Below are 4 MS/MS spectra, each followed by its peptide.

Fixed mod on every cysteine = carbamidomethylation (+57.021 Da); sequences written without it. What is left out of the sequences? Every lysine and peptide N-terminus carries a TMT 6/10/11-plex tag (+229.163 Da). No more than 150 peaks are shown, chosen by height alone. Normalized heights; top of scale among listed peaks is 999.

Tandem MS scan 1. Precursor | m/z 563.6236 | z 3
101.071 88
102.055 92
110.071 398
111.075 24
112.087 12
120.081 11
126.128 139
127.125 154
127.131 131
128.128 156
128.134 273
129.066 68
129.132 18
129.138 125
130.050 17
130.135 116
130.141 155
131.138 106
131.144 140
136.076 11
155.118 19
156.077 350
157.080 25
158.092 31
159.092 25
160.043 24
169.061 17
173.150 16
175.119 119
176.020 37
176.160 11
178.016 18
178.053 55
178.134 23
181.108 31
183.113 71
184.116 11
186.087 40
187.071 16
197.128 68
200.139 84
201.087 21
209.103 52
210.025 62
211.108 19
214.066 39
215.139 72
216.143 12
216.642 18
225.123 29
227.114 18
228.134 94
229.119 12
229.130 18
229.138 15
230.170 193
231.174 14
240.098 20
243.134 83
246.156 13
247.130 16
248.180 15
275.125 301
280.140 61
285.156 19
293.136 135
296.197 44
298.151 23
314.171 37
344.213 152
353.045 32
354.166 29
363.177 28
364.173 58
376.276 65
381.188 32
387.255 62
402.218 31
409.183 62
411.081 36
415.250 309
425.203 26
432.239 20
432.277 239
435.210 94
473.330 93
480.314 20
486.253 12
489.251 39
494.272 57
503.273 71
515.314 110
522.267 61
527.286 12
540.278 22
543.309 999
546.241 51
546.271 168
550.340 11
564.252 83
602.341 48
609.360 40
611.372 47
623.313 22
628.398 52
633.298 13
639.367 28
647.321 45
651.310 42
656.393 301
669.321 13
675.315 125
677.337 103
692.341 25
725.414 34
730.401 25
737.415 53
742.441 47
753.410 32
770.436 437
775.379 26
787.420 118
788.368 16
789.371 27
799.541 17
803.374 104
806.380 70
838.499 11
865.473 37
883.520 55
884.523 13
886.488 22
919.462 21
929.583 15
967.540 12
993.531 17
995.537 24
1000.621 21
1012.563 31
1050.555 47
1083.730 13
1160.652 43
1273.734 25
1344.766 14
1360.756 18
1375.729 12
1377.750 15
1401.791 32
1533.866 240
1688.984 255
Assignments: {"175.119": "y1", "246.156": "y2", "432.239": "y3", "503.273": "y4", "602.341": "y5", "730.401": "y6", "787.420": "y7", "886.488": "y8", "402.218": "b2", "489.251": "b3", "546.271": "b4", "675.315": "b5", "803.374": "b6", "158.092": "y1-NH3", "229.130": "y2-NH3", "647.321": "a5", "775.379": "a6", "101.071": "imm. Q", "102.055": "imm. E", "112.087": "imm. R-NH3", "159.092": "imm. W", "230.170": "tag ion", "126.128": "reporter ion", "127.125": "reporter ion", "127.131": "reporter ion", "128.128": "reporter ion", "128.134": "reporter ion", "129.132": "reporter ion", "129.138": "reporter ion", "130.135": "reporter ion", "130.141": "reporter ion", "131.138": "reporter ion", "131.144": "reporter ion", "231.174": "tag ion M+1"}
Top candidate: GDSGEQVGQVAWAR (highly likely)
Monoisotopic mass: 1687.8481 Da
Measured neutral mass: 1687.849 Da

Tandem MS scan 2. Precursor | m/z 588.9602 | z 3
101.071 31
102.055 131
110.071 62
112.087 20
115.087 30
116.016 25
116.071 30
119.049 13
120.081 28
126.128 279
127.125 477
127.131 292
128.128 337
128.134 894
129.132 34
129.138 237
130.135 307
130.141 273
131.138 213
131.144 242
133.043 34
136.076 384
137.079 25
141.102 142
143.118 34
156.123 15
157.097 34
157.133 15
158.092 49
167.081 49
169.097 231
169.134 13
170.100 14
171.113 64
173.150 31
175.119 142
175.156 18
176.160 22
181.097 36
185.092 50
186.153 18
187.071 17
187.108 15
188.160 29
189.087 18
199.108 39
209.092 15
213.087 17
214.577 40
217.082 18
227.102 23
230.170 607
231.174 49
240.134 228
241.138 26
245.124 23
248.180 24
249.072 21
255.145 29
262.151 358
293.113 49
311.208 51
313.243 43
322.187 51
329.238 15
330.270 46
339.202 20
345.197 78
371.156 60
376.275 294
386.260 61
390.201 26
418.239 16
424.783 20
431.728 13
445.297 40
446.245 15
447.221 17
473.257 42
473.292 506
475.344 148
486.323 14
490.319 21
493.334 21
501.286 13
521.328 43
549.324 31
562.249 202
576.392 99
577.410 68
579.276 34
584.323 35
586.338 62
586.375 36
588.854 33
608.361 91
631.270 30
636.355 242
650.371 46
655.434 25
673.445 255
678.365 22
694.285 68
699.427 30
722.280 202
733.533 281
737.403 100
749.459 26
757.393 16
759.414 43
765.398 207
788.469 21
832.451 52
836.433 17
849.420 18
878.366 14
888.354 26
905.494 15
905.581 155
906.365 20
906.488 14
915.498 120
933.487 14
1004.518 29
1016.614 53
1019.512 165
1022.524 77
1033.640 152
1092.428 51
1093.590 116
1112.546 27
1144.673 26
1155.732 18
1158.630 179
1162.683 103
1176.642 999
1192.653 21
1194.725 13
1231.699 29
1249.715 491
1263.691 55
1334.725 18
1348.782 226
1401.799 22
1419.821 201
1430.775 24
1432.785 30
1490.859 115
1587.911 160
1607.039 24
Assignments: {"376.275": "y1", "475.344": "y2", "576.392": "y3", "673.445": "y4", "788.469": "y5", "390.201": "b1", "447.221": "b2", "562.249": "b3", "722.280": "b4", "906.365": "b6", "1092.428": "b8", "655.434": "y4-H2O", "888.354": "b6-H2O", "694.285": "a4", "878.366": "a6", "133.043": "imm. C(cam)", "230.170": "tag ion", "126.128": "reporter ion", "127.125": "reporter ion", "127.131": "reporter ion", "128.128": "reporter ion", "128.134": "reporter ion", "129.132": "reporter ion", "129.138": "reporter ion", "130.135": "reporter ion", "130.141": "reporter ion", "131.138": "reporter ion", "131.144": "reporter ion", "231.174": "tag ion M+1"}
Top candidate: CGDCPSADPTVK (highly likely)
Monoisotopic mass: 1763.8588 Da
Measured neutral mass: 1763.859 Da

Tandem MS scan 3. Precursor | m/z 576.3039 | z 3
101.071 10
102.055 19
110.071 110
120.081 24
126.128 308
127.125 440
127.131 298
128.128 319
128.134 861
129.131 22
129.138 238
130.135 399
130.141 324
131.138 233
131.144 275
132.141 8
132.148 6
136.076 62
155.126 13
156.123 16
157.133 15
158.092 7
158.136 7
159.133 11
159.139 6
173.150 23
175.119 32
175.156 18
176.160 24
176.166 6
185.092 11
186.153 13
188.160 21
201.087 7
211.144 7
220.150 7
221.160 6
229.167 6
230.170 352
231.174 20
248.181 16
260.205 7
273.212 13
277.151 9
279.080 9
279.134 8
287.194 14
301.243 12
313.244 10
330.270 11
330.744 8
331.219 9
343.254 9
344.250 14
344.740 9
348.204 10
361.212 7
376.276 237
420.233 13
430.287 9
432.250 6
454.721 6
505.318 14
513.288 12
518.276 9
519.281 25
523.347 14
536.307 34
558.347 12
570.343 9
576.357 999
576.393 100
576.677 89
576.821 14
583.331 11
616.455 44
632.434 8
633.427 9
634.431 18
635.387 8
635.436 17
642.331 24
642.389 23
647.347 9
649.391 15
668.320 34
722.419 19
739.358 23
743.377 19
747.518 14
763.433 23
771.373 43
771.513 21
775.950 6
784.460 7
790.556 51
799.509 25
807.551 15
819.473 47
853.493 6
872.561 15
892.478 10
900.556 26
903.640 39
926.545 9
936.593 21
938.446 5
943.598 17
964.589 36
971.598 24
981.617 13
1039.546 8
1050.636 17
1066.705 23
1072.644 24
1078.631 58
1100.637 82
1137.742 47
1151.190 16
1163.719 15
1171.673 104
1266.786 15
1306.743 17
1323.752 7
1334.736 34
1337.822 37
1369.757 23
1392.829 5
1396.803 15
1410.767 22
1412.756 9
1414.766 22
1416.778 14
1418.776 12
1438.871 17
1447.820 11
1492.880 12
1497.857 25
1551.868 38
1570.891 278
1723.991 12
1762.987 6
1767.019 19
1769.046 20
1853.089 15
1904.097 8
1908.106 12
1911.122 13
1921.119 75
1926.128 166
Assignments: {"175.119": "y1", "635.387": "y5", "722.419": "y6", "819.473": "y7", "287.194": "b1", "513.288": "b3", "642.331": "b4", "771.373": "b5", "454.721": "b6²⁺", "158.092": "y1-NH3", "743.377": "a5", "102.055": "imm. E", "110.071": "imm. H", "120.081": "imm. F", "230.170": "tag ion", "126.128": "reporter ion", "127.125": "reporter ion", "127.131": "reporter ion", "128.128": "reporter ion", "128.134": "reporter ion", "129.131": "reporter ion", "129.138": "reporter ion", "130.135": "reporter ion", "130.141": "reporter ion", "131.138": "reporter ion", "131.144": "reporter ion", "132.141": "reporter ion M+1", "132.148": "reporter ion M+1", "231.174": "tag ion M+1"}
Top candidate: GPEEEHPSVTLFR (highly likely)
Monoisotopic mass: 1725.8889 Da
Measured neutral mass: 1725.890 Da

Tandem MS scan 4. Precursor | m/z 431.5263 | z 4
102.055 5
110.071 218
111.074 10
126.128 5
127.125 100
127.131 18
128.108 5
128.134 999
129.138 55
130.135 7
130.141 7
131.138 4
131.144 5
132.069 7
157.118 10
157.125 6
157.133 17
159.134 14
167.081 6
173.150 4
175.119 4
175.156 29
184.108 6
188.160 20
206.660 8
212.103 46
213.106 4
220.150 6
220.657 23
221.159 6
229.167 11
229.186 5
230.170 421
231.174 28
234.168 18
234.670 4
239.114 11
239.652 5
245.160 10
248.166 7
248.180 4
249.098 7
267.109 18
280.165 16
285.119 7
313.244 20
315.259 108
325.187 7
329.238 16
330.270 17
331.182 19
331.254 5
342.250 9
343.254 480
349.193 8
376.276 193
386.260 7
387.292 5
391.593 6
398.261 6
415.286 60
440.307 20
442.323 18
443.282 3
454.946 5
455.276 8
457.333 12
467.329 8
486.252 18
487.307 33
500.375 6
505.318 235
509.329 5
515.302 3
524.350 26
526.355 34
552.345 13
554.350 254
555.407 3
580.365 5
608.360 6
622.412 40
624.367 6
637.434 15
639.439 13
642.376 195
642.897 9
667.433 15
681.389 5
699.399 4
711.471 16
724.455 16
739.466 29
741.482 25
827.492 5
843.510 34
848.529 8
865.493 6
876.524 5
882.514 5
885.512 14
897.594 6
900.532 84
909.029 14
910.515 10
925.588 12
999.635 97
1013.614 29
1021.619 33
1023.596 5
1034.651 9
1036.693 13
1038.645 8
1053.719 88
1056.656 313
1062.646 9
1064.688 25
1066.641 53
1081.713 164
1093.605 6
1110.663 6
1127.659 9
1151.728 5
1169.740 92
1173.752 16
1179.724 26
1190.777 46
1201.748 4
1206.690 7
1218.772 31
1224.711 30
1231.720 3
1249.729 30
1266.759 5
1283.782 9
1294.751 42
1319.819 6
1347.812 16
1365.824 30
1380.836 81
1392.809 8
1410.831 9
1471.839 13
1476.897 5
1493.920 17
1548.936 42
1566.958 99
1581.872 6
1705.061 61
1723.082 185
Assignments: {"376.276": "y1", "505.318": "y2", "642.376": "y3", "999.635": "y4", "1056.656": "y5", "1169.740": "y6", "1283.782": "y7", "1380.836": "y8", "343.254": "b1", "440.307": "b2", "554.350": "b3", "667.433": "b4", "724.455": "b5", "1081.713": "b6", "1218.772": "b7", "1347.812": "b8", "487.307": "y2-H2O", "624.367": "y3-H2O", "1038.645": "y5-H2O", "1151.728": "y6-H2O", "1266.759": "y7-NH3", "1064.688": "b6-NH3", "1201.748": "b7-NH3", "315.259": "a1", "526.355": "a3", "639.439": "a4", "1053.719": "a6", "1190.777": "a7", "1319.819": "a8", "1723.082": "p", "184.108": "PN-CO internal", "212.103": "PN internal", "239.114": "HE-CO internal", "249.098": "HE-H2O internal", "267.109": "HE internal", "325.187": "PNL internal", "387.292": "GK-CO internal", "415.286": "GK internal", "552.345": "GKH internal", "681.389": "GKHE internal", "739.466": "PNLGK internal", "876.524": "PNLGKH internal", "102.055": "imm. E", "110.071": "imm. H", "230.170": "tag ion", "126.128": "reporter ion", "127.125": "reporter ion", "127.131": "reporter ion", "128.134": "reporter ion", "129.138": "reporter ion", "130.135": "reporter ion", "130.141": "reporter ion", "131.138": "reporter ion", "131.144": "reporter ion", "111.074": "imm. H M+1", "213.106": "PN internal M+1", "231.174": "tag ion M+1"}
Top candidate: LPNLGKHEK (almost certain)
Monoisotopic mass: 1722.0761 Da
Measured neutral mass: 1722.076 Da

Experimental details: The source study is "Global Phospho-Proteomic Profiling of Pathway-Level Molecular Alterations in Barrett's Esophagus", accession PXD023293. The material is from Homo sapiens. Proteins were digested with trypsin. Spectrometer: Q Exactive HF-X. These are deconvoluted peaks, so an ion of higher charge, the precursor included, can appear at its 1+ m/z.